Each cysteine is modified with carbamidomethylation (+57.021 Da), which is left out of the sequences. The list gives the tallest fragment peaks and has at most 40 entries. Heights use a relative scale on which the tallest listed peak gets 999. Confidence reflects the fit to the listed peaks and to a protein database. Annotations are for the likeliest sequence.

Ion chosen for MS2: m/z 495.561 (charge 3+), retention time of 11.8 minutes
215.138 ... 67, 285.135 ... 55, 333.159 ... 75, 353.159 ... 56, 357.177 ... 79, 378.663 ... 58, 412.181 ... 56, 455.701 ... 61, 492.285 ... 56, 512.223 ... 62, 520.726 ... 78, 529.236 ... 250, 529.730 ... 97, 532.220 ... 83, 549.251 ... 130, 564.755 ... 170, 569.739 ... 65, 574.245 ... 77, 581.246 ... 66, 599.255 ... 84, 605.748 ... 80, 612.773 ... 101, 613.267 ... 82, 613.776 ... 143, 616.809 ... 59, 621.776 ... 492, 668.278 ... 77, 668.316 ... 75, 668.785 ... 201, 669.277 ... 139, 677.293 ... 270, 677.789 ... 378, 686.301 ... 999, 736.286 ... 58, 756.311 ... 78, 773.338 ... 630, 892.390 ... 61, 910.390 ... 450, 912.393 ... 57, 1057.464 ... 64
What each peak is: 686.301 y5, 773.338 y6, 621.776 y10 2+, 910.390 y7, 677.789 y11-NH3 2+, 677.293 y11-H2O 2+, 529.236 y8 2+, 564.755 y9 2+, 669.277 y5-NH3, 549.251 y4, 612.773 y10-H2O 2+, 532.220 y4-NH3, 613.267 y10-NH3 2+, 357.177 b3, 756.311 y6-NH3, 520.726 y8-NH3 2+, 333.159 int(NAF), 215.138 a2, 1057.464 y8, 455.701 y7 2+, 892.390 y7-H2O, 378.663 y6-NH3 2+, 353.159 int(SHQ), 285.135 int(FH)
Possible identities:
  IENAFHSHQMDR | 99%
Theoretical neutral mass: 1483.6626 Da | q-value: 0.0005 | Neutral mass: 1483.661 Da | Stretches of unproven order: I1-E2, Q9-R12

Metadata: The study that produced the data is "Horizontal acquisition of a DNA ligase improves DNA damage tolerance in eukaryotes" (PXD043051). The specimen is from Adineta vaga. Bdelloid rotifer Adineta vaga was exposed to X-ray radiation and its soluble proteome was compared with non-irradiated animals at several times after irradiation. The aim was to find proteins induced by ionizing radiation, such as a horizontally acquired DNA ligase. The sample: material: whole animal soluble protein extract. Proteolysis was carried out with trypsin. Note that the instrument was timsTOF Pro.